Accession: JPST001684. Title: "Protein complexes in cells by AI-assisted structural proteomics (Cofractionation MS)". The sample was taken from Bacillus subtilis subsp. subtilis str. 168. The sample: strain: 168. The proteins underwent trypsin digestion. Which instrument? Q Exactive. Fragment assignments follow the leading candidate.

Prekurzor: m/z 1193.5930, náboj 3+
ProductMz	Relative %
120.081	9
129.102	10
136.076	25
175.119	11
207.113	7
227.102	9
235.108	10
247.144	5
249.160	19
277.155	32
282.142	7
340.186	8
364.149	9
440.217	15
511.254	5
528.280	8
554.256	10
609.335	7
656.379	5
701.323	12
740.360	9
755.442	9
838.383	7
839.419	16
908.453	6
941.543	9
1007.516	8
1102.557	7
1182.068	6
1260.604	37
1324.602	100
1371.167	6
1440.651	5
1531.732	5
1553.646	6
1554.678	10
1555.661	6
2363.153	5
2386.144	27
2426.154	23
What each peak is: 175.119 is y1 +R; 554.256 is y4 +SYE; 701.323 is y5 +F; 838.383 is y6 +H; 1324.602 is y10; 2426.154 is y20; 277.155 is b2 +IY; 440.217 is b3 +Y; 511.254 is b4 +A; 740.360 is b6 +TQ; 839.419 is b7 +V; 1260.604 is y10-CH4SO; 908.453 is b8-H2O; 1007.516 is b9-H2O; 249.160 is a2; 207.113 is internal YA-CO; 227.102 is internal PE; 235.108 is internal YA; 247.144 is internal FV; 340.186 is internal PEL; 528.280 is internal PPSFV; 120.081 is immonium F; 136.076 is immonium Y
Suggested sequence: IYYATQVSVKPPSFVVFVNDPELM(ox)HFSYER
Match confidence: highly likely
Theoretical neutral mass: 3577.7592 Da; Precursor mass error: -0.6 ppm; Bond coverage: 11 of 29; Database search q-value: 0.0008; From protein: GTPase Der (der, P50743); Residues: 382-411; Observed mass: 3577.757 Da; Residues whose order the peaks leave open: I1-Y2, T5-Q6, S8-K10, P11-D20, P21-M24, S27-E29